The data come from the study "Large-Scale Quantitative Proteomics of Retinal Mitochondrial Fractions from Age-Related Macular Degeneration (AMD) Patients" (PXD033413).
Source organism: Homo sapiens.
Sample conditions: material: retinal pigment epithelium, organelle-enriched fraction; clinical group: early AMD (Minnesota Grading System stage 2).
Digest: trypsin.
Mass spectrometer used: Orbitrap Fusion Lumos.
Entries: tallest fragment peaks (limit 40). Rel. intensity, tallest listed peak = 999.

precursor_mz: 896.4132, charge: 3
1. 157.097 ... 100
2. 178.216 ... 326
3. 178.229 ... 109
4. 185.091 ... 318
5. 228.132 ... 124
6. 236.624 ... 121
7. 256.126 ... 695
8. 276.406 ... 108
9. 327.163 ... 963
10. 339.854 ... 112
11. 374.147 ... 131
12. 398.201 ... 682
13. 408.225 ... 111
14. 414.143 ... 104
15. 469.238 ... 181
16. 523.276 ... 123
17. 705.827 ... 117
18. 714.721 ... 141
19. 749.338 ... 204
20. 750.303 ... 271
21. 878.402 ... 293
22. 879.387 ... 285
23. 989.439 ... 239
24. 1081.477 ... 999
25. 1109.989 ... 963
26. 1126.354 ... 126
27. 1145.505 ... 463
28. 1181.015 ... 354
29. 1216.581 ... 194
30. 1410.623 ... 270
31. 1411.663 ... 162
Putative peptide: [Acetyl]-AAAAAAGPSPGSGPGDSPEGPEGEAPERR [probable]
Elemental formula: C110H171N35O44
Explained intensity: 69%
Bonds covered: 8 of 28
From protein: Vacuolar protein sorting-associated protein 51 homolog (VPS51, Q9UID3)
Organism: Homo sapiens
Labelled peaks: a2 at 157.097; b2 at 185.091; a3 at 228.132; b3 at 256.126; b4 at 327.163; b5 at 398.201; b6 at 469.238; y13^2+ at 705.827; y20^2+ at 989.439; y22^2+ at 1081.477; y23^2+ at 1109.989; y24^2+ at 1145.505; y25^2+ at 1181.015; y13 at 1410.623